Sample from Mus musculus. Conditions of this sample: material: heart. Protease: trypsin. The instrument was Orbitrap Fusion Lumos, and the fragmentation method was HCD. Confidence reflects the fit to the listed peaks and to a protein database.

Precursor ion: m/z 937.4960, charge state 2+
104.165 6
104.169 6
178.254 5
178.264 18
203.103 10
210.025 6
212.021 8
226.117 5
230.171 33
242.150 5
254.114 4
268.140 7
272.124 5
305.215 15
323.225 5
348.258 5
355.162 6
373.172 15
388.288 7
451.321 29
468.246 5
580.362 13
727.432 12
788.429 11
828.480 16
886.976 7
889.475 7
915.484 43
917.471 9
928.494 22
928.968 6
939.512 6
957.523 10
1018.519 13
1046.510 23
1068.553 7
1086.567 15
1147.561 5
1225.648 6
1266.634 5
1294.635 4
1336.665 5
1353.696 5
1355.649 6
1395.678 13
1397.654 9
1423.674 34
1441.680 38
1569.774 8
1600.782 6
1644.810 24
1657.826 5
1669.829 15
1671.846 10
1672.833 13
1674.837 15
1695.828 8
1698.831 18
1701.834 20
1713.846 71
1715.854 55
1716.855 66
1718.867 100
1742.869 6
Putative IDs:
* TTSTLQREETFEK(tmtpro) | 99%
Elemental formula: C74[13C]7H133N19[15N]2O29; Precursor mass error: +1.1 ppm; Intensity explained: 32%; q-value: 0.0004; Protein: Myomesin-1 (Myom1, Q62234); Observed mass: 1872.977 Da
Explained peaks:
104.165 6 ?
104.169 6 ?
178.254 5 ?
178.264 18 ?
203.103 10 b2
210.025 6 ?
212.021 8 ?
226.117 5 ?
230.171 33 ?
242.150 5 ?
254.114 4 ?
268.140 7 ?
272.124 5 b3-18
305.215 15 whole tag
323.225 5 ?
348.258 5 ?
355.162 6 ?
373.172 15 b4-18
388.288 7 ?
451.321 29 y1
468.246 5 ?
580.362 13 y2
727.432 12 y3
788.429 11 b7
828.480 16 y4
886.976 7 y12^2+
889.475 7 a8
915.484 43 ?
917.471 9 b8
928.494 22 precursor-18^2+
928.968 6 ?
939.512 6 y5-18
957.523 10 y5
1018.519 13 a9
1046.510 23 b9
1068.553 7 y6-18
1086.567 15 y6
1147.561 5 b10
1225.648 6 y7-17
1266.634 5 a11
1294.635 4 b11
1336.665 5 ?
1353.696 5 y8-17
1355.649 6 ?
1395.678 13 a12
1397.654 9 ?
1423.674 34 b12
1441.680 38 ?
1569.774 8 ?
1600.782 6 ?
1644.810 24 ?
1657.826 5 ?
1669.829 15 ?
1671.846 10 ?
1672.833 13 ?
1674.837 15 ?
1695.828 8 ?
1698.831 18 ?
1701.834 20 ?
1713.846 71 ?
1715.854 55 ?
1716.855 66 ?
1718.867 100 ?
1742.869 6 ?